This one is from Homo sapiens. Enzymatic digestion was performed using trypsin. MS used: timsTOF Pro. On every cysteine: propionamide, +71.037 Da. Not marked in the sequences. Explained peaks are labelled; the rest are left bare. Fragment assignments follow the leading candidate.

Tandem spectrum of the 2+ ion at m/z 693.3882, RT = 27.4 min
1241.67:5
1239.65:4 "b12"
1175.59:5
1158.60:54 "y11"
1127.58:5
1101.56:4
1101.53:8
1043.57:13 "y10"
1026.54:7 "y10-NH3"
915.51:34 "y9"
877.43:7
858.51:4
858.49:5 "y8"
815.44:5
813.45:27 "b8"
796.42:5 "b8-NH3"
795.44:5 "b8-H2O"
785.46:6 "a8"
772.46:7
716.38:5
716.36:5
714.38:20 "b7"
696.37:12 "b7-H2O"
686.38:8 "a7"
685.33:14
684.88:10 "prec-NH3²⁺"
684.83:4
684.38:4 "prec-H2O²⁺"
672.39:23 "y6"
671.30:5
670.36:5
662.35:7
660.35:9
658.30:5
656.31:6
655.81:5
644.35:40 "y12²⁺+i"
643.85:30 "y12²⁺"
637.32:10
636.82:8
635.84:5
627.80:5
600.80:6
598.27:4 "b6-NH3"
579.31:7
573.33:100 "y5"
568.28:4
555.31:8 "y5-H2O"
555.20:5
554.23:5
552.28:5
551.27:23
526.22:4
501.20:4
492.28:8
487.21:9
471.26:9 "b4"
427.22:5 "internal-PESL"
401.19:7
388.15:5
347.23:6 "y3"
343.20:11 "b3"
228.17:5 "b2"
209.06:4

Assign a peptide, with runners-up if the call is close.
VKDQGSVVPESLK (0.99)
Likely co-fragmented peptide: NPSDSAVHSPFTK (2+, m/z 693.84): y4 492.28, b5 501.20, b7 671.30, y7 815.44